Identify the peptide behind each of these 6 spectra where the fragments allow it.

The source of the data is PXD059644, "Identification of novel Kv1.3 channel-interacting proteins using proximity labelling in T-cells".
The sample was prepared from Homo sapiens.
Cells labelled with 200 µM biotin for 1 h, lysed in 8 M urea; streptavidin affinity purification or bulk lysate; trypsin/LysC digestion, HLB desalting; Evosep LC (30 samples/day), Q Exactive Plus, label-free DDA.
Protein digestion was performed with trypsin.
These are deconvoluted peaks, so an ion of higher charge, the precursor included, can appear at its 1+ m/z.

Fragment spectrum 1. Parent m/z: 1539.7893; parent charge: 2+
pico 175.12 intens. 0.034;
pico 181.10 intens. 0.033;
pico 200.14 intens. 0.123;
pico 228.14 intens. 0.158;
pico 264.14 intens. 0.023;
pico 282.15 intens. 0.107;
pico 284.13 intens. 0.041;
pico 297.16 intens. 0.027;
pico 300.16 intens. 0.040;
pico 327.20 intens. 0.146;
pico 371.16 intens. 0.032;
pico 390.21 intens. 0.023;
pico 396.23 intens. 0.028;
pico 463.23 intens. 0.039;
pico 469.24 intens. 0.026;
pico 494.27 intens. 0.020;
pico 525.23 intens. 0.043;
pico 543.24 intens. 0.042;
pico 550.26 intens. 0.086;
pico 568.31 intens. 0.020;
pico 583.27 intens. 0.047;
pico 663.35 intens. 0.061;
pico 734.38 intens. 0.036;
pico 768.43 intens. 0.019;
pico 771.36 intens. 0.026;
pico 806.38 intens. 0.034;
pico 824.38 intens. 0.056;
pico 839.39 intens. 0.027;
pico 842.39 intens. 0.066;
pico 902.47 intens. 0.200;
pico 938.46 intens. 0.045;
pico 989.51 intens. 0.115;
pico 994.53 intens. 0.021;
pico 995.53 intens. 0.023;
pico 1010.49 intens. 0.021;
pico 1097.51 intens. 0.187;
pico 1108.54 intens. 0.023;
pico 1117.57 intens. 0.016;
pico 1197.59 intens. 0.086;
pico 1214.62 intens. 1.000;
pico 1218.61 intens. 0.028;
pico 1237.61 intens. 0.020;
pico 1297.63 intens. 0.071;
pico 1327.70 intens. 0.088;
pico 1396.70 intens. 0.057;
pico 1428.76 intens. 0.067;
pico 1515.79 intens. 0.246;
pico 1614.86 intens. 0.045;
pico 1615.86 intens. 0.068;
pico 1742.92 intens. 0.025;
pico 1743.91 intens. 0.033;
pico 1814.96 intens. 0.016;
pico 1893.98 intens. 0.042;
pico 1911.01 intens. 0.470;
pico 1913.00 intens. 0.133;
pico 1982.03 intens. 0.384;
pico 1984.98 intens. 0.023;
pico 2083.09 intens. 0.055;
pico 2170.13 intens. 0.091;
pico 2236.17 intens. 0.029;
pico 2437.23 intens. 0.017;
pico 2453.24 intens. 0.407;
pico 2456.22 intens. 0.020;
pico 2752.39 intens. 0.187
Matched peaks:
y1 175.12
y4 463.23
y5 550.26
y6 663.35
y7 734.38
y9 902.47
y10 989.51
y11 1117.57
y12 1214.62
y13 1327.70
y14 1428.76
y15 1515.79
y16 1614.86
y17 1742.92
y19 1911.01
y20 1982.03
y21 2083.09
y22 2170.13
y25 2453.24
y28 2752.39
b2 228.14
b3 327.20
y12-NH3 1197.59
y19-NH3 1893.98
y25-NH3++ 1218.61
a2 200.14
int. PTT-H2O 282.15
int. PGE 284.13
int. PAQ 297.16
int. PTT 300.16
int. PGES 371.16
int. PAQV 396.23
int. PGESTA 543.24
int. PTTPGE 583.27
y16 13C 1615.86
Possible identities: {"NLVPTTPGESTAPAQVSTLPQSPAALSSSNR": 0.99}
Monoisotopic mass: 3077.5629 Da | Precursor neutral mass: 3077.564 Da

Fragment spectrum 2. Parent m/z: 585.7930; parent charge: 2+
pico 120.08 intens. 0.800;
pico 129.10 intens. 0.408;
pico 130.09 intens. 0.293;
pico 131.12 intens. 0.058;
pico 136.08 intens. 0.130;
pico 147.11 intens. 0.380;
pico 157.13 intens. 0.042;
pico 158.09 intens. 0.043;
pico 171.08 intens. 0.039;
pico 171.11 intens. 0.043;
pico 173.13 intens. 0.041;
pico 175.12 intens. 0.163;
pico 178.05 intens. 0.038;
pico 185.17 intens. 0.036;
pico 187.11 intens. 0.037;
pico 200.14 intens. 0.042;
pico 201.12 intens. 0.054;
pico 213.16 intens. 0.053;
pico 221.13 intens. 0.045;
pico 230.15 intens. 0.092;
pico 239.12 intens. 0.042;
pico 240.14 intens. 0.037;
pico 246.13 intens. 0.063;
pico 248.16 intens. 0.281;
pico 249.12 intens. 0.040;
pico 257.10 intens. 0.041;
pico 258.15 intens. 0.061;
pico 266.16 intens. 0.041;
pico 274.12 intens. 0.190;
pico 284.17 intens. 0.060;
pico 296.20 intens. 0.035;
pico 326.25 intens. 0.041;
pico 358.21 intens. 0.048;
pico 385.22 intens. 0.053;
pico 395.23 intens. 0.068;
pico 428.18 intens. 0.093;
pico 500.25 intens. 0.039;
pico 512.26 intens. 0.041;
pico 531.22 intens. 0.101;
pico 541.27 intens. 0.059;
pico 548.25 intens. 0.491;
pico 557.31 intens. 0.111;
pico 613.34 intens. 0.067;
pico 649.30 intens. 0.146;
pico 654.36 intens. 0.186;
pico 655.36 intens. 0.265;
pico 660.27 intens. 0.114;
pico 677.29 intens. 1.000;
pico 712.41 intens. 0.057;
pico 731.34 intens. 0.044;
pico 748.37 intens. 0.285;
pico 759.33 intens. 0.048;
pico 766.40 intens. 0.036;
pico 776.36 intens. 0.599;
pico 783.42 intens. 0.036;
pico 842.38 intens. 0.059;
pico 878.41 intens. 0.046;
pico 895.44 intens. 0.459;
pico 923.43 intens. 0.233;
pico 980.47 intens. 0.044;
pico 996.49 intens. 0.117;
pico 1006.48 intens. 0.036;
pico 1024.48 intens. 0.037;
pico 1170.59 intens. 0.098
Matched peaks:
y1 147.11
y2 248.16
y3 395.23
b4 548.25
b5 677.29
b6 776.36
b7 923.43
b8 1024.48
y1-H2O 129.10
y1-NH3 130.09
y2-H2O 230.15
b4-NH3 531.22
b5-NH3 660.27
b6-NH3 759.33
b8-H2O 1006.48
a5 649.30
a6 748.37
a7 895.44
a8 996.49
precursor 1170.59
int. FT-CO 221.13
int. FT 249.12
immonium F 120.08
Possible identities: {"REFDEVFTK": 0.99}
Monoisotopic mass: 1169.5717 Da | Precursor neutral mass: 1169.571 Da

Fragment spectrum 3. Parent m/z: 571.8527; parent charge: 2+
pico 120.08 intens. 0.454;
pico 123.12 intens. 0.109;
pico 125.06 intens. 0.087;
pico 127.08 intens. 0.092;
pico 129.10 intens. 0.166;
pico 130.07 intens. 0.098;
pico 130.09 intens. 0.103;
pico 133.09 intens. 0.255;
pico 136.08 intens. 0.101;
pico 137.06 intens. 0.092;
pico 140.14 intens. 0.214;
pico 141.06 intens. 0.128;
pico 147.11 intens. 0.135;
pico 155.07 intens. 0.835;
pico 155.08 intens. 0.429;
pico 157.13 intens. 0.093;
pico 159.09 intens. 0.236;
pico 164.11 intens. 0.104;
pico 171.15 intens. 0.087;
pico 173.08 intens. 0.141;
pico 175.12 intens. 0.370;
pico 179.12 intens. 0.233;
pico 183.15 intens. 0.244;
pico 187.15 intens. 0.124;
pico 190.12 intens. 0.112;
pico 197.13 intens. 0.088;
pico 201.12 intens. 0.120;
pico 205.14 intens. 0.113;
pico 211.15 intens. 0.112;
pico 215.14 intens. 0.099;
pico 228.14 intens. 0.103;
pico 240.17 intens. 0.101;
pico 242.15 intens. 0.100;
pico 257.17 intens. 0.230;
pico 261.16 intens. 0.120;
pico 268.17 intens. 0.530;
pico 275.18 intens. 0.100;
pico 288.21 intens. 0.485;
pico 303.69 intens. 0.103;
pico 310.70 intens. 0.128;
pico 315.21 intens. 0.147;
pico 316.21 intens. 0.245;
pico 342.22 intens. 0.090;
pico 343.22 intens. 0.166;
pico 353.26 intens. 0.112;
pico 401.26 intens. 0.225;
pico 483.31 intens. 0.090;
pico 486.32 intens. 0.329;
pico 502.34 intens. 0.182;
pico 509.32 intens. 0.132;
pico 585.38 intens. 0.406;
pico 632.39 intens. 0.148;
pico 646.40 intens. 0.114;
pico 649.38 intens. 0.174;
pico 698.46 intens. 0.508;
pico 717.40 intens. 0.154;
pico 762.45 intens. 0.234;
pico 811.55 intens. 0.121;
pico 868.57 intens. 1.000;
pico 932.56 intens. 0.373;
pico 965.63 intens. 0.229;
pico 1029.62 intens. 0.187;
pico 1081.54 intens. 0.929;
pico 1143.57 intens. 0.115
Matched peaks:
y1 175.12
y2 288.21
y4 502.34
y5 649.38
y6 762.45
y8 932.56
y9 1029.62
b2 211.15
b3 268.17
y5-CH4SO 585.38
y6-CH4SO 698.46
y7-CH4SO 811.55
y8-CH4SO 868.57
y9-CH4SO 965.63
a2 183.15
a3 240.17
Possible identities: {"LPGLLM(+15.99)TIIR": 0.99}
Monoisotopic mass: 1141.6893 Da | Precursor neutral mass: 1141.691 Da

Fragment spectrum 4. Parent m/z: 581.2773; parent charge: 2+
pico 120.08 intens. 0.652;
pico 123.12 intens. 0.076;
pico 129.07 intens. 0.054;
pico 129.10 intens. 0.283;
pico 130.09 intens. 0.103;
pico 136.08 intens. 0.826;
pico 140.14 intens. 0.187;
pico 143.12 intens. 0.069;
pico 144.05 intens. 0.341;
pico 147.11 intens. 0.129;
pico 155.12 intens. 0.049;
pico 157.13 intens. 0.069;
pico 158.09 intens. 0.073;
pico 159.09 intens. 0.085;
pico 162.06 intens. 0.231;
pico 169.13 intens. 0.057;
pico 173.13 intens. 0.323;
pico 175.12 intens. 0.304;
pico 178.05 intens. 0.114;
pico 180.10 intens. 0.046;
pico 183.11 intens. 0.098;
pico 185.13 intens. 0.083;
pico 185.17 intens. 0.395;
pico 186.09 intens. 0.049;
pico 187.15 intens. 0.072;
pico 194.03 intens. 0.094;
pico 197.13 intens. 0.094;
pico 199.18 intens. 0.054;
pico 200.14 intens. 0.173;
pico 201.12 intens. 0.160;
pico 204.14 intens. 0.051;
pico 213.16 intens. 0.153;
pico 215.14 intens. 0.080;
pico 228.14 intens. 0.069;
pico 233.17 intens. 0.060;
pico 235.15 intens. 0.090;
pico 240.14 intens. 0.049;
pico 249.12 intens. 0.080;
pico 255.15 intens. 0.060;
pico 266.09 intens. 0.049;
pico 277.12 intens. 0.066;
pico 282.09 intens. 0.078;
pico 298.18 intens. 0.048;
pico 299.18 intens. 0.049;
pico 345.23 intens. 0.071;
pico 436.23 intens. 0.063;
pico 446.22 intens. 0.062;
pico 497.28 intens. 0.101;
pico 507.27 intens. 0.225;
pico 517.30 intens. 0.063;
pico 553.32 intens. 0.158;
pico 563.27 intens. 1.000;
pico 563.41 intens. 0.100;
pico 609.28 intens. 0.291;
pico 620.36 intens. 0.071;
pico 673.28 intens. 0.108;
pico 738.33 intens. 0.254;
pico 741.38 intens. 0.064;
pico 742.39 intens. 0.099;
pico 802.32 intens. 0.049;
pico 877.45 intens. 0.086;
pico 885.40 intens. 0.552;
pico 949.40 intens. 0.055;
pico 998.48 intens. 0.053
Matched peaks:
y1 175.12
y5 673.28
y6 802.32
y7 949.40
b2 213.16
y1-NH3 158.09
y4-CH4SO 446.22
y5-CH4SO 609.28
y6-CH4SO 738.33
y7-CH4SO 885.40
y8-CH4SO 998.48
a2 185.17
immonium F 120.08
immonium Y 136.08
Possible identities: {"VLFEYM(+15.99)MGR": 0.60, "VLFEYMM(+15.99)GR": 0.35}
Same sequence; the site is what is uncertain.
Precursor neutral mass: 1160.540 Da

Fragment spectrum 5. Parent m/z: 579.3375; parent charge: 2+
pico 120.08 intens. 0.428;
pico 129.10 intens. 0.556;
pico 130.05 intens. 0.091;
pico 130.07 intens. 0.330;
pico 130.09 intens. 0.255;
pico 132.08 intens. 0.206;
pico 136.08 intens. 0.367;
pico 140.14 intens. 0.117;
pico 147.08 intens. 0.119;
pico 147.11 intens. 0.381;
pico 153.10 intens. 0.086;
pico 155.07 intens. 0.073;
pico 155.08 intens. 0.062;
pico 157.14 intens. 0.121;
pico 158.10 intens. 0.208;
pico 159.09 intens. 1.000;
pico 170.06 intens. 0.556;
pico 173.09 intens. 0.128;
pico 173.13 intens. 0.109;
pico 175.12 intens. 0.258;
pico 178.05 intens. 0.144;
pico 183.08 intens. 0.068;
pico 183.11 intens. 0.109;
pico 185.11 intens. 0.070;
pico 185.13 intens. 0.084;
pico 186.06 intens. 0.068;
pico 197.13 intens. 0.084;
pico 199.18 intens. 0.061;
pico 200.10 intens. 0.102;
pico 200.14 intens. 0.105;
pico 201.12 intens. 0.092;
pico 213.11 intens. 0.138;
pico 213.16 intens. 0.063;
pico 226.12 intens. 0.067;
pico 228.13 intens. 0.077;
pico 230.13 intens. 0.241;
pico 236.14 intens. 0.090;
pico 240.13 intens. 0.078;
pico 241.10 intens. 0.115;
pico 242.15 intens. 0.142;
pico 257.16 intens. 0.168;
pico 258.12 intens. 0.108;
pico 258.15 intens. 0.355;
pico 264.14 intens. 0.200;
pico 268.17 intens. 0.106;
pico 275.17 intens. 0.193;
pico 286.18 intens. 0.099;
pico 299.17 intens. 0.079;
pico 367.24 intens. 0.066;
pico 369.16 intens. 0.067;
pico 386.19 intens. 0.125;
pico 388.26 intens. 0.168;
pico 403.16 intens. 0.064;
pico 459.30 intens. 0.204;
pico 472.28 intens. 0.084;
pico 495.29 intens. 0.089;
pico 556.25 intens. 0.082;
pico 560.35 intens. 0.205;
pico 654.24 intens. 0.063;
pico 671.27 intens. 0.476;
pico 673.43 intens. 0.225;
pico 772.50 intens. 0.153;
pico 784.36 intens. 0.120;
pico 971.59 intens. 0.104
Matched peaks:
y1 147.11
y2 275.17
y3 388.26
y4 459.30
y5 560.35
y6 673.43
y7 772.50
y9 971.59
b2 258.12
b3 386.19
y1-H2O 129.10
y1-NH3 130.09
y2-H2O 257.16
y2-NH3 258.15
b3-NH3 369.16
a2 230.13
int. LTA-H2O 268.17
int. LTA 286.18
int. AQV 299.17
immonium W 159.09
Possible identities: {"WAQVLTALQK": 0.99}
Monoisotopic mass: 1156.6604 Da | Precursor neutral mass: 1156.660 Da

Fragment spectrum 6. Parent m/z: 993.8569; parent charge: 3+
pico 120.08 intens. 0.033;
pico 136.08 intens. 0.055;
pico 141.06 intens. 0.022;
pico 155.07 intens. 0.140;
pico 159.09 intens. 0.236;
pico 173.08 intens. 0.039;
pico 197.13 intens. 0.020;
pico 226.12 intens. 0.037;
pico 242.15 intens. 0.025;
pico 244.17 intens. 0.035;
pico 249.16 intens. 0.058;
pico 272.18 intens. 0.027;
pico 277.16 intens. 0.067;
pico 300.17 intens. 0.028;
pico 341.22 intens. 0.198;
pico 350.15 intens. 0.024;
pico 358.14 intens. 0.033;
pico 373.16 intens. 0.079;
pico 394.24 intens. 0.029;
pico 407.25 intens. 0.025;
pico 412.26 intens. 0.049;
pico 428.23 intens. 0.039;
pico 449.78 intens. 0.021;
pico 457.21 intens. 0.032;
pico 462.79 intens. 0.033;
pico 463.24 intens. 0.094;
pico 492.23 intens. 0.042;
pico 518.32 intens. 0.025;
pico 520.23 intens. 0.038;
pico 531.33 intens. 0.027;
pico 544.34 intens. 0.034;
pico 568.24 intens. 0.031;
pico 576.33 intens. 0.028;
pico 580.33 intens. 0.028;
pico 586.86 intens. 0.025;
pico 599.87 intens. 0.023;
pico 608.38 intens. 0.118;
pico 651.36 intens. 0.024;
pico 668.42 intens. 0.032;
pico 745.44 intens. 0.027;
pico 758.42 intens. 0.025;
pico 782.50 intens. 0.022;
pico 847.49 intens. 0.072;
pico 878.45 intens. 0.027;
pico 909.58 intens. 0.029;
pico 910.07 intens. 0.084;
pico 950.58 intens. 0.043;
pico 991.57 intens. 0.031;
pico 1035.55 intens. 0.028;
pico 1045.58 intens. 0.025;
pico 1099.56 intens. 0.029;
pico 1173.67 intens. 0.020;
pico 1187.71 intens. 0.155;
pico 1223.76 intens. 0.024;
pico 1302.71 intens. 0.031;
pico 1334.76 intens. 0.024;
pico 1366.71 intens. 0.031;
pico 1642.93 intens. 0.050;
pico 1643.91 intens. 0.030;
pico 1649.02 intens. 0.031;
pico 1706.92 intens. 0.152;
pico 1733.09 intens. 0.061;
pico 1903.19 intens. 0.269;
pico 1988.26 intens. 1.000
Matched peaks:
y2 244.17
y3 341.22
y4 412.26
y6 608.38
y7 745.44
y9 991.57
y11 1187.71
y12 1334.76
y16 1706.92
b2 277.16
b3 463.24
b4 576.33
y16-CH4SO 1642.93
a2 249.16
int. PGA 226.12
int. DNQ 358.14
int. PGAM(+15.99) 373.16
int. WLQ 428.23
int. QVDN 457.21
int. PGAM(+15.99)F 520.23
int. PVVFH 580.33
immonium F 120.08
immonium Y 136.08
immonium W 159.09
Possible identities: {"LYWLQVDNQLPGAM(+15.99)FPVVFHPVAPPK": 0.90}
Monoisotopic mass: 2978.5517 Da | Precursor neutral mass: 2978.549 Da